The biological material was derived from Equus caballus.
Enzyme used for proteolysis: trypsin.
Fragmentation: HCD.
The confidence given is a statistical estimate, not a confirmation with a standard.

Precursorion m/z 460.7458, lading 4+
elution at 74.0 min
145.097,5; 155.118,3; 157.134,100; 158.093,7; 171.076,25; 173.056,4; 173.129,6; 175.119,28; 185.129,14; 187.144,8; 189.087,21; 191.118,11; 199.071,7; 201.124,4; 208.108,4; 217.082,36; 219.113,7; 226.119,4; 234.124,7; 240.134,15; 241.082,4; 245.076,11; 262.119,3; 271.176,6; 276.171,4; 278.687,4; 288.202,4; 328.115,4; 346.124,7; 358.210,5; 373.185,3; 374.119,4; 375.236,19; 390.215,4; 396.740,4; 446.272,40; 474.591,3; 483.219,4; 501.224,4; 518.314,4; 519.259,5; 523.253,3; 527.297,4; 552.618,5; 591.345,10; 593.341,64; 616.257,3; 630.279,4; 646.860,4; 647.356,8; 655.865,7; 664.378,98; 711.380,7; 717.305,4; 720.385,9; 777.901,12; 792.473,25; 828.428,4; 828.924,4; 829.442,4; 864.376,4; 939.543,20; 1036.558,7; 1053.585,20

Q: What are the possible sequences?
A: AITDEEKNFKAFASLR [0.99]

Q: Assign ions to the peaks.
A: 175.119 is y1 | 288.202 is y2 | 375.236 is y3 | 446.272 is y4 | 593.341 is y5 | 664.378 is y6 | 792.473 is y7 | 396.740 is y7++ | 939.543 is y8 | 1053.585 is y9 | 527.297 is y9++ | 591.345 is y10++ | 655.865 is y11++ | 720.385 is y12++ | 777.901 is y13++ | 828.428 is y14++ | 552.618 is y14+++ | 185.129 is b2 | 158.093 is y1-NH3 | 271.176 is y2-NH3 | 358.210 is y3-NH3 | 647.356 is y6-NH3 | 1036.558 is y9-NH3 | 646.860 is y11-H2O++ | 711.380 is y12-H2O++ | 157.134 is a2 | 173.129 is int SL-CO | 189.087 is int TD-CO | 191.118 is int AF-CO | 199.071 is int TD-H2O | 201.124 is int SL | 217.082 is int TD | 219.113 is int AF | 234.124 is int NF-CO | 245.076 is int DE | 262.119 is int NF | 276.171 is int FK | 328.115 is int TDE-H2O | 346.124 is int TDE | 374.119 is int DEE | 390.215 is int KNF | 519.259 is int EKNF | 828.924 is y14++ iso1

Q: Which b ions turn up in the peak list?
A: b2.